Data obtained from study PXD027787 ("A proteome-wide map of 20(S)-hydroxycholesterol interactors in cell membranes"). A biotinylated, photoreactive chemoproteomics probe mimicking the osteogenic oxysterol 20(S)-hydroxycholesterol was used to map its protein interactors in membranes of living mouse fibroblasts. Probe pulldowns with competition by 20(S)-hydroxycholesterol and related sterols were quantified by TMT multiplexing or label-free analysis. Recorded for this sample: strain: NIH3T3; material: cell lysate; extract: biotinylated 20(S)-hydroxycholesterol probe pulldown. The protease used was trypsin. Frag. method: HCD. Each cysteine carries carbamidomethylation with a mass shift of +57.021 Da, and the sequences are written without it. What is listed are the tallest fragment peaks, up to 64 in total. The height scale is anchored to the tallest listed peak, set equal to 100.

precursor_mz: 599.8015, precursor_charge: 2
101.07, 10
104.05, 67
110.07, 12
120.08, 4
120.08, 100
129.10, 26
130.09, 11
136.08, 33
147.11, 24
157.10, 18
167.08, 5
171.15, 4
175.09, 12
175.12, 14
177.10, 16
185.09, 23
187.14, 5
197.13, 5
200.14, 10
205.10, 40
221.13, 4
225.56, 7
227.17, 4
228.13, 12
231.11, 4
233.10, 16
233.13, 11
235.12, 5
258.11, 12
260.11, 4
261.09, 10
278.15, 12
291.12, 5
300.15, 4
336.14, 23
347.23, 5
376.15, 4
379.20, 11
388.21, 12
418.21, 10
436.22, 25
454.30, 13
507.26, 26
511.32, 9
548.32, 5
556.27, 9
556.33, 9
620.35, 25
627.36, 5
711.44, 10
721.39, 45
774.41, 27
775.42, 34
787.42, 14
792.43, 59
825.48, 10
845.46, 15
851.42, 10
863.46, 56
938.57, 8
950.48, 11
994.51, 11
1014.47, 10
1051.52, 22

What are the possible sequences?
FGMAATLAGTMK
How sure: 99%

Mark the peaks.
  104.05 M immonium
  120.08 F immonium
  129.10 y1-H2O
  130.09 y1-NH3
  147.11 y1
  177.10 a2
  205.10 b2
  233.10 internal-TM
  260.11 internal-GMA
  278.15 y2
  336.14 b3
  379.20 y3
  418.21 y4-H2O
  436.22 y4
  507.26 y5
  620.35 y6
  721.39 y7
  774.41 y8-H2O
  792.43 y8
  845.46 y9-H2O
  863.46 y9
  994.51 y10
  1051.52 y11

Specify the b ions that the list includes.
b2 and b3.

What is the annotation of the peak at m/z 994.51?
m/z 994.51 is assigned as y10, that is, the last 10 residues (MAATLAGTMK), charge 1+.